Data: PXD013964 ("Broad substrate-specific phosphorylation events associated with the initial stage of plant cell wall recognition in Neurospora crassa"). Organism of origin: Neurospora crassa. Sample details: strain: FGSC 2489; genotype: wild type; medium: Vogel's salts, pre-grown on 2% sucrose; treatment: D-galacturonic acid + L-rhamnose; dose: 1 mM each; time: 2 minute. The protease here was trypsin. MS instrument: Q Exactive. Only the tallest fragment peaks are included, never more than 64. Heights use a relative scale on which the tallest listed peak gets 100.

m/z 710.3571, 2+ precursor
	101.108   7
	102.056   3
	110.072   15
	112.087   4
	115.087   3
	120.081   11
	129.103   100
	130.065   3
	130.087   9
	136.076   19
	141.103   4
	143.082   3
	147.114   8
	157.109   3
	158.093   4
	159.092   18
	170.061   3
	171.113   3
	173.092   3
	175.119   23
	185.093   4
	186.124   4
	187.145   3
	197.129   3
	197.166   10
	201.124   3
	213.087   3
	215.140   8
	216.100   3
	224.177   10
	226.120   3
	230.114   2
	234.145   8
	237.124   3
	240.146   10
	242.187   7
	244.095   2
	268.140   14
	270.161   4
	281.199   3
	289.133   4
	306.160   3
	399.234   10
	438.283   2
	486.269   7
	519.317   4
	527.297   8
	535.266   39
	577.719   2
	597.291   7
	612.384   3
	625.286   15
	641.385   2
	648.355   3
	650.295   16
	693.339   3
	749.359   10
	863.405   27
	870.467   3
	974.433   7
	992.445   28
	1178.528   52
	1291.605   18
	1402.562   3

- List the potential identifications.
  KLWENVDTQMR (99%)

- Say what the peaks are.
  m/z 175.119: y1
m/z 306.160: y2
m/z 535.266: y4
m/z 650.295: y5
m/z 749.359: y6
m/z 863.405: y7
m/z 992.445: y8
m/z 1178.528: y9
m/z 1291.605: y10
m/z 242.187: b2
m/z 157.109: y1-H2O
m/z 158.093: y1-NH3
m/z 289.133: y2-NH3
m/z 974.433: y8-H2O
m/z 224.177: b2-H2O
m/z 101.108: a1
m/z 216.100: internal EN-CO
m/z 230.114: internal TQ
m/z 244.095: internal EN
m/z 102.056: Imm-E
m/z 112.087: Imm-R-NH3
m/z 159.092: Imm-W

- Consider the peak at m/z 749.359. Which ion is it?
  For m/z 749.359, the assignment is y6: the last 6 residues (VDTQMR), charge 1+.

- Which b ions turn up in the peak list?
  b2.

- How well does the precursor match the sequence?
  The theoretical value, m/z 710.3561, yields a relative error of +1.4 ppm.